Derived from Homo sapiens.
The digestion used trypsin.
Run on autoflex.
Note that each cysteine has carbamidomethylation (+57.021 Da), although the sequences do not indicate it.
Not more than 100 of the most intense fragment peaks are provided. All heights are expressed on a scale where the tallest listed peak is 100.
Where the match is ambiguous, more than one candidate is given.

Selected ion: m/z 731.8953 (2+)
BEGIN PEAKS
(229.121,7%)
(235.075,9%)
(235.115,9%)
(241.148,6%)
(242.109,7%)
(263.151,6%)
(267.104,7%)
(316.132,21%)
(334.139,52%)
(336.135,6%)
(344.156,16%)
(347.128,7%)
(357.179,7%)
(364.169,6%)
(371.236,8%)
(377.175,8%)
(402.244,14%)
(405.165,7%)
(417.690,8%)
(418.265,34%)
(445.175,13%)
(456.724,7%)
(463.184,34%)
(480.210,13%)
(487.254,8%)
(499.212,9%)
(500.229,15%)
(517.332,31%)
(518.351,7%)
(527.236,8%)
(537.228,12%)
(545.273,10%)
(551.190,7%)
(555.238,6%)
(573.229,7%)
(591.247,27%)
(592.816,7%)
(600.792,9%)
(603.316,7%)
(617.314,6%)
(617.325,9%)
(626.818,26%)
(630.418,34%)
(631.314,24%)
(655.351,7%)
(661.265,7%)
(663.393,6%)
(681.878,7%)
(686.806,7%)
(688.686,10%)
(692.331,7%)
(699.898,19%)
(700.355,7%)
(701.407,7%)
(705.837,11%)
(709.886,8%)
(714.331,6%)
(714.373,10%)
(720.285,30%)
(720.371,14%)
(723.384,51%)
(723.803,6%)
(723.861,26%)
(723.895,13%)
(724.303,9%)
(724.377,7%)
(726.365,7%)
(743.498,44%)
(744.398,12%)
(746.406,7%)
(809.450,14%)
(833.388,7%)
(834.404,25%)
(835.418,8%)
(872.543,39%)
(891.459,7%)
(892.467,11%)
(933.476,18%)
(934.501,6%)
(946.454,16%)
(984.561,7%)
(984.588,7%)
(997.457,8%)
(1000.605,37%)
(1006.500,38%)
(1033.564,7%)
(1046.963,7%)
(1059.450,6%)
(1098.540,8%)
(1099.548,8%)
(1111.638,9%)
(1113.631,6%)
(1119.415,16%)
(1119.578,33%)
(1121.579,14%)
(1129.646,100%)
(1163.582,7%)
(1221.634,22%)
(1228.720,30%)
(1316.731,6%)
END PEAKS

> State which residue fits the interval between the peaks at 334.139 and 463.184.
Difference 129.045, in line with glutamate (E) (residue mass 129.043).

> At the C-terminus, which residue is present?
K, that is, lysine.

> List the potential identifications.
M[Oxidation]SVEQEILVTGIK (99%)

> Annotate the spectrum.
[(235.075, "b2"), (316.132, "b3-H2O"), (334.139, "b3"), (357.179, "int(VEQ)"), (418.265, "y4"), (445.175, "b4-H2O"), (463.184, "b4"), (517.332, "y5"), (573.229, "b5-H2O"), (591.247, "b5"), (630.418, "y6"), (699.898, "precursor-CH4SO++"), (720.285, "b6"), (723.384, "precursor-NH3++"), (743.498, "y7"), (872.543, "y8"), (946.454, "b8"), (1000.605, "y9"), (1111.638, "y10-H2O"), (1129.646, "y10"), (1228.720, "y11")]

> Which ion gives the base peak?
m/z 1129.646 corresponds to y10, i.e. the last 10 residues (EQEILVTGIK), charge 1+.

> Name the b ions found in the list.
b2, b3, b4, b5, b6 and b8.

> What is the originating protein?
ATP synthase F(1) complex subunit beta, mitochondrial (ATP5F1B, P06576), residues 176 to 188.